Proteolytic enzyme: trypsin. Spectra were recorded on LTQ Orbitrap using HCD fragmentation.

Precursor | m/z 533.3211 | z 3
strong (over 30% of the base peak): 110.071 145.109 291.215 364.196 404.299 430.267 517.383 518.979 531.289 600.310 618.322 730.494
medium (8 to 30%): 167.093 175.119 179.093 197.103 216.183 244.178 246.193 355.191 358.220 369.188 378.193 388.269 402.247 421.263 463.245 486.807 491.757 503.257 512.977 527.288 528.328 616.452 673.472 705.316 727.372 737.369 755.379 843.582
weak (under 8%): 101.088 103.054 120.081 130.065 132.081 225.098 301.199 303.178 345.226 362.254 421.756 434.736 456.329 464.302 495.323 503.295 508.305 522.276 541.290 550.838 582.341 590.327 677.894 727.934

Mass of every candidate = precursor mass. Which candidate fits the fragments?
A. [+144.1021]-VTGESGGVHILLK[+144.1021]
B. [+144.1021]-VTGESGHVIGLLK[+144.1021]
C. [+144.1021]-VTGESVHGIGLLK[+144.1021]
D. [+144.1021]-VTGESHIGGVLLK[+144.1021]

Choice D, [+144.1021]-VTGESHIGGVLLK[+144.1021]. Counting the matched b and y ions gives 10 for A, 10 for B, 10 for C and 19 for D.

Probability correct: 99%
Labelled peaks:
291.215 y1 +K[+144.1021]
404.299 y2 +L
517.383 y3 +L
616.452 y4 +V
673.472 y5 +G
730.494 y6 +G
843.582 y7 +I
677.894 y12^2
244.178 b1 +[+144.1021]-V
345.226 b2 +T
402.247 b3 +G
531.289 b4 +E
618.322 b5 +S
755.379 b6 +H
378.193 b6^2
434.736 b7^2 +I
463.245 b8^2 +G
491.757 b9^2 +G
541.290 b10^2 +V
600.310 b5-H2O
737.369 b6-H2O
369.188 b6-H2O^2
216.183 a1
503.295 a4
590.327 a5
197.103 SH-CO internal
225.098 SH internal
110.071 H immonium
145.109 tag ion